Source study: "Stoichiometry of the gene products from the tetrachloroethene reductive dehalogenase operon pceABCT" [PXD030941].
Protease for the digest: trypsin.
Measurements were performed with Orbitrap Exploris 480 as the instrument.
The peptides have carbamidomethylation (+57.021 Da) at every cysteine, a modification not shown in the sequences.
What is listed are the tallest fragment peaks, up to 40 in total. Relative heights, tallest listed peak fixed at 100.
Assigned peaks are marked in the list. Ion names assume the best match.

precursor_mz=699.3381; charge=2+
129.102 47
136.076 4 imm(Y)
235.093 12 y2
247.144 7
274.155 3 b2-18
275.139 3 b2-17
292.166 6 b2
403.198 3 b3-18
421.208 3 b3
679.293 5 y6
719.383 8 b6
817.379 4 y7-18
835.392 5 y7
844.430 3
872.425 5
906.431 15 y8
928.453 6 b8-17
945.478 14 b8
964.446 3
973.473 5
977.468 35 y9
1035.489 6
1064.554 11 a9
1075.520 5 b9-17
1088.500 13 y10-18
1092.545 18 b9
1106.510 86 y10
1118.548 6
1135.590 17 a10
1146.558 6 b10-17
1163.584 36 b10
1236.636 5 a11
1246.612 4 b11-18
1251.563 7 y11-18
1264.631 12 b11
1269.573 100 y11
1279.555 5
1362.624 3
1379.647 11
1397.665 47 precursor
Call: KYEAARPEFATD
ID confidence: 99%
Modifications: none
Calculated monoisotopic mass: 1396.6623 Da
Precursor error: -0.5 ppm
Order not shown by the fragments: P7-E8